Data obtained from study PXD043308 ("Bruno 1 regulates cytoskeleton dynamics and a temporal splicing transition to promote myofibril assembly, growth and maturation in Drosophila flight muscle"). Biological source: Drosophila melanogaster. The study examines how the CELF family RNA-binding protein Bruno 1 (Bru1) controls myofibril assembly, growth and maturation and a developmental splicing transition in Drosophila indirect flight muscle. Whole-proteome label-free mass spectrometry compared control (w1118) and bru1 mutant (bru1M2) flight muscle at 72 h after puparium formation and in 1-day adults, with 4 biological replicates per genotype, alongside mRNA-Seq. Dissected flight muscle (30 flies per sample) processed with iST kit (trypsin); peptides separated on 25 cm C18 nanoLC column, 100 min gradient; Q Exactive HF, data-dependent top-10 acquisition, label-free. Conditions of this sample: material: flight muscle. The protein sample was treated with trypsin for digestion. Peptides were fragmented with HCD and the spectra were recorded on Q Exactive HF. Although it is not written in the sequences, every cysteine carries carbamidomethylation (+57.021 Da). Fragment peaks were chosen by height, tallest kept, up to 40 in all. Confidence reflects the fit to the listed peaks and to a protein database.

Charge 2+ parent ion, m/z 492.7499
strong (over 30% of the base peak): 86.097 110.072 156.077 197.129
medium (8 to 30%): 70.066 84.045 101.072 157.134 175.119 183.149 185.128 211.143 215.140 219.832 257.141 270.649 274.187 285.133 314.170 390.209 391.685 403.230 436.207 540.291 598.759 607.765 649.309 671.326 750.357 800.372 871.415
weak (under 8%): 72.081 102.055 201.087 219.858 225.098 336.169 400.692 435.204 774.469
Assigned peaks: 175.119 y1 +R | 274.187 y2 +V | 403.230 y3 +E | 540.291 y4 +H | 270.649 y4^2+ | 671.326 y5 +M | 336.169 y5^2+ | 800.372 y6 +E | 400.692 y6^2+ | 871.415 y7 +A | 436.207 y7^2+ | 185.128 b2 +IA | 314.170 b3 +E | 391.685 y6-H2O^2+ | 157.134 a2 | 201.087 AE internal | 72.081 imm(V) | 84.045 imm(E-H2O) | 86.097 imm(L/I) | 102.055 imm(E) | 110.072 imm(H)
Leading candidate: IAEMHEVR, very strong, 99%
Modifications: none; Elemental formula: C41H69N13O13S; Share of listed intensity explained: 62%; Bond coverage: 7 of 7; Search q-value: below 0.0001; From protein: Elongation factor G, mitochondrial (mEFG1, Q9VM33); Residues: 69-76; Taxon: Drosophila melanogaster; Neutral mass: 983.485 Da; Residues whose order the peaks leave open: none